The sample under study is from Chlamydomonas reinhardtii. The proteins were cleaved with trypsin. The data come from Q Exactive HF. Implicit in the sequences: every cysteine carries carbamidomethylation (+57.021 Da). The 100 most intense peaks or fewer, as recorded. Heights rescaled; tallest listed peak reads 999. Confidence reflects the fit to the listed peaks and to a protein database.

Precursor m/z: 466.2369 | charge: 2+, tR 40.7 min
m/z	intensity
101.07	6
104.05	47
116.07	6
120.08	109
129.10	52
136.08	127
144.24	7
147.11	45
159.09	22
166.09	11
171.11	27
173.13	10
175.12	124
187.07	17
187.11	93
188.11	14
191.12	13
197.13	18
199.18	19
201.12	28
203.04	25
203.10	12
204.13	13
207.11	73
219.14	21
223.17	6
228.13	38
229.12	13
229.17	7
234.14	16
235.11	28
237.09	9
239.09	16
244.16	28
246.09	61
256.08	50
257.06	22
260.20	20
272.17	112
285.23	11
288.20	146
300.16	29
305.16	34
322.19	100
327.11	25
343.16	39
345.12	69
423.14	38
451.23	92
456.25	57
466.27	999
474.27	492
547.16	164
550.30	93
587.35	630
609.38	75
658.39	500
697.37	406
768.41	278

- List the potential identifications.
  - YAFVEFR, 99%

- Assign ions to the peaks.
  120.08 immonium F; 136.08 immonium Y; 175.12 y1; 207.11 a2; 235.11 b2; 305.16 y2-17; 322.19 y2; 451.23 y3; 550.30 y4; 697.37 y5; 768.41 y6